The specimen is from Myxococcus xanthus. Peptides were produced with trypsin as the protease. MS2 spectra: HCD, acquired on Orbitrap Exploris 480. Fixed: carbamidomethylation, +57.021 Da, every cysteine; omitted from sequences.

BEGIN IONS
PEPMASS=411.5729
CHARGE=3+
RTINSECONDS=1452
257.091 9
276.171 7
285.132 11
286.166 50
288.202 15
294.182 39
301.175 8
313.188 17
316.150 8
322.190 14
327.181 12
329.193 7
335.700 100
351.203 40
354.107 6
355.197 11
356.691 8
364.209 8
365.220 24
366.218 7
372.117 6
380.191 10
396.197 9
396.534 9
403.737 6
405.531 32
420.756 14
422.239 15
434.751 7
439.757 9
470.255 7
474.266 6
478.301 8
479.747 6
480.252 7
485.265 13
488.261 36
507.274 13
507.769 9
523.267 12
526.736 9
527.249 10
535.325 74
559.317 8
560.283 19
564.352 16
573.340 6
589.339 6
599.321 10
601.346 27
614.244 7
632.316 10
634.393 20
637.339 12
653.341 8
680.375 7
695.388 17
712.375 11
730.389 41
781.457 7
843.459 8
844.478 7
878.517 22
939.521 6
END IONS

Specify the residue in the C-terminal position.
K = lysine.

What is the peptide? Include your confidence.
PEKPFVGLAFK [0.99]

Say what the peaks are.
294.182 (y2), 365.220 (y3), 478.301 (y4), 535.325 (y5), 634.393 (y6), 781.457 (y7), 878.517 (y8), 439.757 (y8++), 355.197 (b3), 599.321 (b5), 434.751 (b8++), 939.521 (b9), 276.171 (y2-H2O), 559.317 (y10-H2O++), 680.375 (b6-H2O)

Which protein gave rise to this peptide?
Elongation factor G 1 (fusA1, Q1D9P5), residues 307 to 317.

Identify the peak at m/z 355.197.
The m/z 355.197 peak is b3, meaning the first 3 residues (PEK), charge 1+.